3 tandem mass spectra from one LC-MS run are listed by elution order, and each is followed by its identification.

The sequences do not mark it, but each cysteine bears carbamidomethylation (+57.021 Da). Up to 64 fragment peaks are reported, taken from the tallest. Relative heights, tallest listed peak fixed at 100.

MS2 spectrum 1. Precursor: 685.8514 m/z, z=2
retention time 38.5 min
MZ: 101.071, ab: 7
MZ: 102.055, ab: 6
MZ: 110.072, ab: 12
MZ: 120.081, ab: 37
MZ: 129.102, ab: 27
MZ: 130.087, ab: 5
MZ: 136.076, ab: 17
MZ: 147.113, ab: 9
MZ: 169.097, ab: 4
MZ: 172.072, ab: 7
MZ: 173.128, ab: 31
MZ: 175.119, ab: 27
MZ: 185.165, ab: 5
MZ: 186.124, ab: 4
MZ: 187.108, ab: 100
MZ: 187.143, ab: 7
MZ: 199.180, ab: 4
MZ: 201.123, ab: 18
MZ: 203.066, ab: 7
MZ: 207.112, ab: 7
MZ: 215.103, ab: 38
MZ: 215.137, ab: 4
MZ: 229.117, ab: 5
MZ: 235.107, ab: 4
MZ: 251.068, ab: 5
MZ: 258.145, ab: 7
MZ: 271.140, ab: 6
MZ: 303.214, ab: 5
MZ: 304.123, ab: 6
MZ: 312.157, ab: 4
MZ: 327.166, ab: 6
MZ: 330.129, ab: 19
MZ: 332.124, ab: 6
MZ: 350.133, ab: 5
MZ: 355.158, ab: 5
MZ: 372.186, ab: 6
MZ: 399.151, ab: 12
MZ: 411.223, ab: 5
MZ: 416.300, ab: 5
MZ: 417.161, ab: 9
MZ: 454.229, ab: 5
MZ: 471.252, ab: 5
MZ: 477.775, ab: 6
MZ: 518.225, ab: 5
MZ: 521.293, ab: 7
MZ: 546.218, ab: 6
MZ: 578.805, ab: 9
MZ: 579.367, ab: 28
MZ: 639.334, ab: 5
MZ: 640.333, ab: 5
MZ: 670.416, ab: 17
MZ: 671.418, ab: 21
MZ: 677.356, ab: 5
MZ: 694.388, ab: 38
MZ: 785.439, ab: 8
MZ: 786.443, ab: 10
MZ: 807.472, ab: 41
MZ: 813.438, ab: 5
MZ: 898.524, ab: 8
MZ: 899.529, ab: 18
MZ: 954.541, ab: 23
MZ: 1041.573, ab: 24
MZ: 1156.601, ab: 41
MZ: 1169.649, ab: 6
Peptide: DVDSFIDYLKR
Reliability: 99%
Modifications: none
Theoretical neutral mass: 1369.6878 Da
Fragment assignments:
MZ: 101.071, ab: 7, ann: ?
MZ: 102.055, ab: 6, ann: ?
MZ: 110.072, ab: 12, ann: ?
MZ: 120.081, ab: 37, ann: imm. F
MZ: 129.102, ab: 27, ann: ?
MZ: 130.087, ab: 5, ann: ?
MZ: 136.076, ab: 17, ann: imm. Y
MZ: 147.113, ab: 9, ann: ?
MZ: 169.097, ab: 4, ann: ?
MZ: 172.072, ab: 7, ann: ?
MZ: 173.128, ab: 31, ann: ?
MZ: 175.119, ab: 27, ann: y_1
MZ: 185.165, ab: 5, ann: ?
MZ: 186.124, ab: 4, ann: ?
MZ: 187.108, ab: 100, ann: a_2
MZ: 187.143, ab: 7, ann: ?
MZ: 199.180, ab: 4, ann: ?
MZ: 201.123, ab: 18, ann: internal ID-28
MZ: 203.066, ab: 7, ann: internal DS
MZ: 207.112, ab: 7, ann: internal SF-28
MZ: 215.103, ab: 38, ann: b_2
MZ: 215.137, ab: 4, ann: ?
MZ: 229.117, ab: 5, ann: internal ID
MZ: 235.107, ab: 4, ann: internal SF
MZ: 251.068, ab: 5, ann: ?
MZ: 258.145, ab: 7, ann: ?
MZ: 271.140, ab: 6, ann: ?
MZ: 303.214, ab: 5, ann: y_2
MZ: 304.123, ab: 6, ann: ?
MZ: 312.157, ab: 4, ann: ?
MZ: 327.166, ab: 6, ann: ?
MZ: 330.129, ab: 19, ann: b_3
MZ: 332.124, ab: 6, ann: internal DSF-18
MZ: 350.133, ab: 5, ann: internal DSF
MZ: 355.158, ab: 5, ann: ?
MZ: 372.186, ab: 6, ann: ?
MZ: 399.151, ab: 12, ann: b_4-18
MZ: 411.223, ab: 5, ann: ?
MZ: 416.300, ab: 5, ann: y_3
MZ: 417.161, ab: 9, ann: b_4
MZ: 454.229, ab: 5, ann: ?
MZ: 471.252, ab: 5, ann: ?
MZ: 477.775, ab: 6, ann: y_7(2+)
MZ: 518.225, ab: 5, ann: ?
MZ: 521.293, ab: 7, ann: y_8(2+)
MZ: 546.218, ab: 6, ann: b_5-18
MZ: 578.805, ab: 9, ann: y_9(2+)
MZ: 579.367, ab: 28, ann: y_4
MZ: 639.334, ab: 5, ann: ?
MZ: 640.333, ab: 5, ann: ?
MZ: 670.416, ab: 17, ann: ?
MZ: 671.418, ab: 21, ann: ?
MZ: 677.356, ab: 5, ann: y_5-17
MZ: 694.388, ab: 38, ann: y_5
MZ: 785.439, ab: 8, ann: ?
MZ: 786.443, ab: 10, ann: ?
MZ: 807.472, ab: 41, ann: y_6
MZ: 813.438, ab: 5, ann: ?
MZ: 898.524, ab: 8, ann: ?
MZ: 899.529, ab: 18, ann: ?
MZ: 954.541, ab: 23, ann: y_7
MZ: 1041.573, ab: 24, ann: y_8
MZ: 1156.601, ab: 41, ann: y_9
MZ: 1169.649, ab: 6, ann: ?

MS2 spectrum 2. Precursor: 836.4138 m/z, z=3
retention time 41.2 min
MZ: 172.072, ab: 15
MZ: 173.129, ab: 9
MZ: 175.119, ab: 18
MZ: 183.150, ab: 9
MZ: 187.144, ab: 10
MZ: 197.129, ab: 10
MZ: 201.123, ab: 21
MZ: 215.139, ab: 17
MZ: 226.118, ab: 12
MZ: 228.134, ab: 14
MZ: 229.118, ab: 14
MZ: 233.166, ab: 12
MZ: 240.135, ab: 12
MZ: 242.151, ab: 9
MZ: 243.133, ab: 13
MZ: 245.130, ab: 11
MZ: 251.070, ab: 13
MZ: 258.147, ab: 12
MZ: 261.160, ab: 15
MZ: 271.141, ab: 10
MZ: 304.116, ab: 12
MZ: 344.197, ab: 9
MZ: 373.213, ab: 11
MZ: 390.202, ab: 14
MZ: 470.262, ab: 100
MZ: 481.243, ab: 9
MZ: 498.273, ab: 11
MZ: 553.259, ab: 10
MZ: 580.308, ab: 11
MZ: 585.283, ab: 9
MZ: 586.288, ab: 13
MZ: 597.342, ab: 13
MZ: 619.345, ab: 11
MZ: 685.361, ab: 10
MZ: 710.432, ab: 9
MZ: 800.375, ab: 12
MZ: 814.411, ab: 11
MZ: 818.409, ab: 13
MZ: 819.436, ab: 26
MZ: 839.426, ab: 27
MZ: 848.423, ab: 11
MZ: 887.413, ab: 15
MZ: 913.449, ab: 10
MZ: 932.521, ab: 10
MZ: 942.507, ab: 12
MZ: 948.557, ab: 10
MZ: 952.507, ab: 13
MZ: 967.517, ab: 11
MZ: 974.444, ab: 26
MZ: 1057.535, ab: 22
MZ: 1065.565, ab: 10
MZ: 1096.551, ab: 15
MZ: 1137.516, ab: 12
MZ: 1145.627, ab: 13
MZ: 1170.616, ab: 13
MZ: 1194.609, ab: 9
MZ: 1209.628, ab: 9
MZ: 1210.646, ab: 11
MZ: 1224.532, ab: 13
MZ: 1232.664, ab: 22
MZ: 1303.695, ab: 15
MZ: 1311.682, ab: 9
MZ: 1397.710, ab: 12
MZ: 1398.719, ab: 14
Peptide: GNVQVVLPFVTESYSSSQDPPEK
Reliability: 99%
Modifications: none
Theoretical neutral mass: 2506.2227 Da
Fragment assignments:
MZ: 172.072, ab: 15, ann: b_2
MZ: 173.129, ab: 9, ann: ?
MZ: 175.119, ab: 18, ann: ?
MZ: 183.150, ab: 9, ann: ?
MZ: 187.144, ab: 10, ann: ?
MZ: 197.129, ab: 10, ann: ?
MZ: 201.123, ab: 21, ann: ?
MZ: 215.139, ab: 17, ann: ?
MZ: 226.118, ab: 12, ann: ?
MZ: 228.134, ab: 14, ann: ?
MZ: 229.118, ab: 14, ann: ?
MZ: 233.166, ab: 12, ann: ?
MZ: 240.135, ab: 12, ann: ?
MZ: 242.151, ab: 9, ann: ?
MZ: 243.133, ab: 13, ann: ?
MZ: 245.130, ab: 11, ann: ?
MZ: 251.070, ab: 13, ann: ?
MZ: 258.147, ab: 12, ann: y_2-18
MZ: 261.160, ab: 15, ann: ?
MZ: 271.141, ab: 10, ann: b_3
MZ: 304.116, ab: 12, ann: ?
MZ: 344.197, ab: 9, ann: internal PFV
MZ: 373.213, ab: 11, ann: y_3
MZ: 390.202, ab: 14, ann: ?
MZ: 470.262, ab: 100, ann: y_4
MZ: 481.243, ab: 9, ann: b_5-17
MZ: 498.273, ab: 11, ann: b_5
MZ: 553.259, ab: 10, ann: ?
MZ: 580.308, ab: 11, ann: b_6-17
MZ: 585.283, ab: 9, ann: y_5
MZ: 586.288, ab: 13, ann: ?
MZ: 597.342, ab: 13, ann: b_6
MZ: 619.345, ab: 11, ann: ?
MZ: 685.361, ab: 10, ann: ?
MZ: 710.432, ab: 9, ann: b_7
MZ: 800.375, ab: 12, ann: y_7
MZ: 814.411, ab: 11, ann: ?
MZ: 818.409, ab: 13, ann: ?
MZ: 819.436, ab: 26, ann: ?
MZ: 839.426, ab: 27, ann: ?
MZ: 848.423, ab: 11, ann: ?
MZ: 887.413, ab: 15, ann: y_8
MZ: 913.449, ab: 10, ann: ?
MZ: 932.521, ab: 10, ann: ?
MZ: 942.507, ab: 12, ann: ?
MZ: 948.557, ab: 10, ann: ?
MZ: 952.507, ab: 13, ann: ?
MZ: 967.517, ab: 11, ann: ?
MZ: 974.444, ab: 26, ann: y_9
MZ: 1057.535, ab: 22, ann: ?
MZ: 1065.565, ab: 10, ann: ?
MZ: 1096.551, ab: 15, ann: ?
MZ: 1137.516, ab: 12, ann: y_10
MZ: 1145.627, ab: 13, ann: ?
MZ: 1170.616, ab: 13, ann: ?
MZ: 1194.609, ab: 9, ann: ?
MZ: 1209.628, ab: 9, ann: ?
MZ: 1210.646, ab: 11, ann: ?
MZ: 1224.532, ab: 13, ann: y_11
MZ: 1232.664, ab: 22, ann: ?
MZ: 1303.695, ab: 15, ann: ?
MZ: 1311.682, ab: 9, ann: ?
MZ: 1397.710, ab: 12, ann: ?
MZ: 1398.719, ab: 14, ann: ?

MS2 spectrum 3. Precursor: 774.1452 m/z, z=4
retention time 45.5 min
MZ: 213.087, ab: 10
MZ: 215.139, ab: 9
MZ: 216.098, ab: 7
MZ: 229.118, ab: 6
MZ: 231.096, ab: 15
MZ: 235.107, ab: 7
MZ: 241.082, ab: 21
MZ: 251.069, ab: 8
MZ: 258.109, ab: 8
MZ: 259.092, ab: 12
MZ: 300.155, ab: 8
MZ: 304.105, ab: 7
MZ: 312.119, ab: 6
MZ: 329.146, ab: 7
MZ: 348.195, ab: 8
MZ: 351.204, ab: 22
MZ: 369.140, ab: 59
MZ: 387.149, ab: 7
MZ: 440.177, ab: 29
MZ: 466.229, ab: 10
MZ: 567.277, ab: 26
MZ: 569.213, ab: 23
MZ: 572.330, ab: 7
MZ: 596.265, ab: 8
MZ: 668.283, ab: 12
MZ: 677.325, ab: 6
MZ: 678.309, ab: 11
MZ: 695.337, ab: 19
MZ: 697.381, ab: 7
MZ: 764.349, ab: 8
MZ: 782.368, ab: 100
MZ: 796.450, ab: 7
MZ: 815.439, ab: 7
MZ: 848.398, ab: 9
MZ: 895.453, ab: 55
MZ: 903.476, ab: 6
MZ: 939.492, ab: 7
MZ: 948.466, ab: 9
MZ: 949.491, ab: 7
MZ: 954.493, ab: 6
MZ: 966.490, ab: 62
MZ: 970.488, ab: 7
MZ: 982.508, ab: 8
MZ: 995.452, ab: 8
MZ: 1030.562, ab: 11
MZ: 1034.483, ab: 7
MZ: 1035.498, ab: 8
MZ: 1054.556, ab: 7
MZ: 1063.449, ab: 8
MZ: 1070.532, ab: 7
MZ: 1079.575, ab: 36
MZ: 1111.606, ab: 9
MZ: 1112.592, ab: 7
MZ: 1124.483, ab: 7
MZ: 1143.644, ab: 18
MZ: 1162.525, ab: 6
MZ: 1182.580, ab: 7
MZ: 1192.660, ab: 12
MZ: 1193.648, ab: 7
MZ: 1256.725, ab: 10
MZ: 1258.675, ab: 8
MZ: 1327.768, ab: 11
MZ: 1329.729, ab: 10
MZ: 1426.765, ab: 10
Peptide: EEQAEVADPKDLDKVSFLLAISQTDFGK
Reliability: 90%
Modifications: none
Theoretical neutral mass: 3092.5554 Da
Protein: Myosin motor domain-containing protein (pdam_00004233, A0A3M6UH47)
Residues: 363-390
Fragment assignments:
MZ: 213.087, ab: 10, ann: internal DP
MZ: 215.139, ab: 9, ann: ?
MZ: 216.098, ab: 7, ann: internal SQ
MZ: 229.118, ab: 6, ann: internal EV
MZ: 231.096, ab: 15, ann: a_2
MZ: 235.107, ab: 7, ann: internal SF
MZ: 241.082, ab: 21, ann: b_2-18
MZ: 251.069, ab: 8, ann: ?
MZ: 258.109, ab: 8, ann: internal EQ
MZ: 259.092, ab: 12, ann: b_2
MZ: 300.155, ab: 8, ann: internal AEV
MZ: 304.105, ab: 7, ann: ?
MZ: 312.119, ab: 6, ann: ?
MZ: 329.146, ab: 7, ann: internal EQA
MZ: 348.195, ab: 8, ann: ?
MZ: 351.204, ab: 22, ann: y_3
MZ: 369.140, ab: 59, ann: b_3-18
MZ: 387.149, ab: 7, ann: b_3
MZ: 440.177, ab: 29, ann: b_4-18
MZ: 466.229, ab: 10, ann: y_4
MZ: 567.277, ab: 26, ann: y_5
MZ: 569.213, ab: 23, ann: ?
MZ: 572.330, ab: 7, ann: ?
MZ: 596.265, ab: 8, ann: ?
MZ: 668.283, ab: 12, ann: b_6-18
MZ: 677.325, ab: 6, ann: y_6-18
MZ: 678.309, ab: 11, ann: y_6-17
MZ: 695.337, ab: 19, ann: y_6
MZ: 697.381, ab: 7, ann: ?
MZ: 764.349, ab: 8, ann: ?
MZ: 782.368, ab: 100, ann: y_7
MZ: 796.450, ab: 7, ann: ?
MZ: 815.439, ab: 7, ann: ?
MZ: 848.398, ab: 9, ann: ?
MZ: 895.453, ab: 55, ann: y_8
MZ: 903.476, ab: 6, ann: ?
MZ: 939.492, ab: 7, ann: ?
MZ: 948.466, ab: 9, ann: ?
MZ: 949.491, ab: 7, ann: ?
MZ: 954.493, ab: 6, ann: ?
MZ: 966.490, ab: 62, ann: y_9
MZ: 970.488, ab: 7, ann: ?
MZ: 982.508, ab: 8, ann: ?
MZ: 995.452, ab: 8, ann: ?
MZ: 1030.562, ab: 11, ann: ?
MZ: 1034.483, ab: 7, ann: ?
MZ: 1035.498, ab: 8, ann: ?
MZ: 1054.556, ab: 7, ann: ?
MZ: 1063.449, ab: 8, ann: ?
MZ: 1070.532, ab: 7, ann: ?
MZ: 1079.575, ab: 36, ann: y_10
MZ: 1111.606, ab: 9, ann: y_20(2+)
MZ: 1112.592, ab: 7, ann: ?
MZ: 1124.483, ab: 7, ann: ?
MZ: 1143.644, ab: 18, ann: ?
MZ: 1162.525, ab: 6, ann: ?
MZ: 1182.580, ab: 7, ann: ?
MZ: 1192.660, ab: 12, ann: y_11
MZ: 1193.648, ab: 7, ann: ?
MZ: 1256.725, ab: 10, ann: ?
MZ: 1258.675, ab: 8, ann: ?
MZ: 1327.768, ab: 11, ann: ?
MZ: 1329.729, ab: 10, ann: ?
MZ: 1426.765, ab: 10, ann: y_13

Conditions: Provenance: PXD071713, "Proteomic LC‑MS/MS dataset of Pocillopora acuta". Biological source: Pocillopora acuta. The study asks which coral proteins change at the onset of metamorphosis, from swimming planula to the metamorphosis-committed settler (stage 4). Pools of larvae from distinct brooding Pocillopora acuta parent colonies were sampled at both stages to consider maternal carry-over effects. Recorded for this sample: material: whole larvae (pool of 10); time: planula larva. Proteolysis was carried out with trypsin. Peptides were fragmented with HCD and the spectra were recorded on Q Exactive HF.